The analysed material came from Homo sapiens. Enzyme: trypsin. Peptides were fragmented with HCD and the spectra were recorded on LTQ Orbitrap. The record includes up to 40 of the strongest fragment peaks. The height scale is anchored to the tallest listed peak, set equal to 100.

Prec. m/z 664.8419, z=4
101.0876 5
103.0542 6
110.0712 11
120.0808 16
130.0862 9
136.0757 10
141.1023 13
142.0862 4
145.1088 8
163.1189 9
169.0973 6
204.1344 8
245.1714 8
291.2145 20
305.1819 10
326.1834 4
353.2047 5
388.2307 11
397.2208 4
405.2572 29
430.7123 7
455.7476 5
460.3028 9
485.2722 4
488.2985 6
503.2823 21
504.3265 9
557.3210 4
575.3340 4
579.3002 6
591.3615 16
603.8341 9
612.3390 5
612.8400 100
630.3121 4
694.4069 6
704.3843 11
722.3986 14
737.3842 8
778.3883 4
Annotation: {"imm(H)": 110.0712, "imm(F)": 120.0808, "imm(Y)": 136.0757, "whole tag": 145.1088, "y1": 291.2145, "y2-NH3": 388.2307, "y2": 405.2572, "y3": 504.3265, "y4": 591.3615}
Best match: AHYGGFTVQNEANK(itraq4)YQISVNK(itraq4)
P(correct): 60%